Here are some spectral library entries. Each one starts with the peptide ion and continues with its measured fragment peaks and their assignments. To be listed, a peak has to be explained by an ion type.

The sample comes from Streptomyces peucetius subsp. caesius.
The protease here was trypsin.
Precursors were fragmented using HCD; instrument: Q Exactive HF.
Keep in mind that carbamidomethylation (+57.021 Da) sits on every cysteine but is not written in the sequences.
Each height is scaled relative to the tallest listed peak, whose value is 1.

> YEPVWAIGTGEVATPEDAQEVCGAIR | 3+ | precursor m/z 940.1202
197.129 | 0.20 [int(PV)]
199.108 | 0.12 [int(TP)]
227.102 | 0.15 [int(EP)]
265.119 | 0.19 [a2+]
288.203 | 0.12 [y2+]
293.113 | 0.23 [b2+]
342.129 | 0.26 [int(PED)]
383.208 | 0.17 [int(PVW)]
390.166 | 0.07 [b3+]
413.165 | 0.11 [int(PEDA)]
416.263 | 0.20 [y4+]
454.245 | 0.36 [int(PVWA)]
458.226 | 0.07 [y8-NH3++]
489.235 | 0.07 [b4+]
567.331 | 0.16 [int(PVWAI)]
576.295 | 0.44 [y5+]
670.265 | 0.08 [int(PEDAQE)]
672.814 | 0.29 [y12++]
675.362 | 0.40 [y6+]
723.337 | 0.07 [y13++]
746.349 | 0.22 [b6+]
804.404 | 0.32 [y7+]
859.434 | 0.13 [b7+]
932.462 | 0.27 [y8+]
1003.497 | 0.27 [y9+]
1118.528 | 0.26 [y10+]
1203.564 | 0.09 [b11+]
1247.562 | 0.12 [y11+]
1344.622 | 1.00 [y12+]
1445.667 | 0.16 [y13+]
1498.687 | 0.07 [y14-H2O+]
1516.704 | 0.12 [y14+]
Est. probability: 99%

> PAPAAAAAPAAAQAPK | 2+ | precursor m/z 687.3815
129.103 | 0.09 [y1-H2O+]
141.102 | 0.55 [a2+]
169.097 | 0.93 [b2+]
214.118 | 0.10 [int(AAA)]
240.134 | 1.00 [int(APA)]
244.166 | 0.25 [y2+]
266.150 | 0.14 [b3+]
285.156 | 0.10 [int(AAAA)]
311.171 | 0.70 [int(APAA)]
315.204 | 0.11 [y3+]
337.187 | 0.27 [b4+]
380.230 | 0.09 [a5+]
382.209 | 0.46 [int(PAAAA)]
408.224 | 0.23 [b5+]
425.250 | 0.14 [y4-H2O+]
439.232 | 0.15 [int(PAAAQ)]
443.263 | 0.08 [y4+]
453.246 | 0.36 [int(PAAAAA)]
479.261 | 0.13 [b6+]
510.268 | 0.29 [int(PAAAQA)]
514.300 | 0.09 [y5+]
550.298 | 0.12 [b7+]
585.340 | 0.08 [y6+]
603.332 | 0.08 [y14++]
753.425 | 0.95 [y8+]
824.462 | 0.40 [y9+]
895.499 | 0.39 [y10+]
966.537 | 0.31 [y11+]
1037.575 | 0.28 [y12+]
1108.610 | 0.12 [y13+]
Est. probability: 99%